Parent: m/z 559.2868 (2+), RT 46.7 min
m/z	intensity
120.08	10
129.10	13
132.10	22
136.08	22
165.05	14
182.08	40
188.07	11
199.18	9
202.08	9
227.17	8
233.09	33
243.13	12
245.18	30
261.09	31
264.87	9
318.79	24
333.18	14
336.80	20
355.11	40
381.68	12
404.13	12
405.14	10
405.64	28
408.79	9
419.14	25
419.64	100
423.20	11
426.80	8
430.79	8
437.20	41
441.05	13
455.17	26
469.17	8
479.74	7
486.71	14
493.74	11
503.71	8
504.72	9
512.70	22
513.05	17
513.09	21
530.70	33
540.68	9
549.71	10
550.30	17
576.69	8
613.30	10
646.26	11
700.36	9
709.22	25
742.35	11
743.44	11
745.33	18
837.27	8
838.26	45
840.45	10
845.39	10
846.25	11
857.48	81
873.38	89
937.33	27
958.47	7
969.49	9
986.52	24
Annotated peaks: 132.10 y1; 245.18 y2; 743.44 y6; 857.48 y7; 986.52 y8; 261.09 b2; 646.26 b5; 745.33 b6; 873.38 b7; 437.20 b7^2+; 493.74 b8^2+; 227.17 y2-18; 840.45 y7-17; 969.49 y8-17; 233.09 a2; 845.39 a7
Call: MENDRVQLL [confident]
Modified residues: none
Chemical formula: C46H80N14O16S
Error: -0.6 ppm
Residues the ladder does not order: D4-R5

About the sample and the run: Sample organism: Homo sapiens. Sample details: material: tumor tissue; clinical group: clear cell renal cell carcinoma; extract: HLA class I peptides (W6/32 immunoprecipitation). Enzyme field: none; sample not digested. For these measurements the instrument was LTQ Orbitrap and fragmentation was done by HCD.